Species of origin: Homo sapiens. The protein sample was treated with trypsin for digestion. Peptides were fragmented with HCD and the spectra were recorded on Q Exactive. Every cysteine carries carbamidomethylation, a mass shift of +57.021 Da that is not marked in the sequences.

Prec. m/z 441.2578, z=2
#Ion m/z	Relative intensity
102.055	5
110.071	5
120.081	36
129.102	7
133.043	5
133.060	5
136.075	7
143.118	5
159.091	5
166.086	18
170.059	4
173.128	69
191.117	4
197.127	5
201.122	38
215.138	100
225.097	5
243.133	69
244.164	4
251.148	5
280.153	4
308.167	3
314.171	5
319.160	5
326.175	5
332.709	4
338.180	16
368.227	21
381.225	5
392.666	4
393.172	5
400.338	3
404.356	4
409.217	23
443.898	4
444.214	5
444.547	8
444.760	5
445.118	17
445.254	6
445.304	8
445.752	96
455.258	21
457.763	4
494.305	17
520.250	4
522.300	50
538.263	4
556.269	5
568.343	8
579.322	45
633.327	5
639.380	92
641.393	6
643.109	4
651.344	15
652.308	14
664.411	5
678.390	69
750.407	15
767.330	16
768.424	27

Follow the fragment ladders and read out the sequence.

Precursor m/z 441.2578, charge 2+, neutral mass 880.501 Da.

The y ions, taken from the C-terminus, build up from water plus a proton (19.018):
y ion 368.227: +349.209 = an unread stretch
y ion 455.258: +87.031 = S
y ion 568.343: +113.085 = L/I
y ion 639.380: +71.037 = A
y ion 768.424: +129.044 = E
Subtracting the last y ion from MH+: 113.08 = L/I

b ladder, read from the N-terminal end, beginning with a proton (1.007):
b2 243.133: +242.126 = a gap (could be E + L/I, or K + N, in either order)
b3 314.171: +71.038 = A
b ion 651.344: +337.173 = an unread stretch
(MH+ - H2O) less the final b ion: 212.15 = a gap (could be L/I + V, in either order)

From b 651.344, y 368.227 and the neutral mass: 137.06 = H

Partial sequence: LEALSH[gap 212.15]. Read L as L or I.

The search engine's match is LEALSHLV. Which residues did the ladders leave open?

212.15 Da is LV, whose residues add up to 212.152.
Total: 880.502 Da calculated, 880.501 Da from the precursor.

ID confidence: confident
Interpreted peaks:
102.055: imm. E
110.071: imm. H
215.138: a2
243.133: b2
314.171: b3
326.175: b6++
338.180: int(LSH)
368.227: y3
409.217: int(ALSH)
455.258: y4
568.343: y5
633.327: b6-H2O
639.380: y6
651.344: b6
750.407: y7-H2O
768.424: y7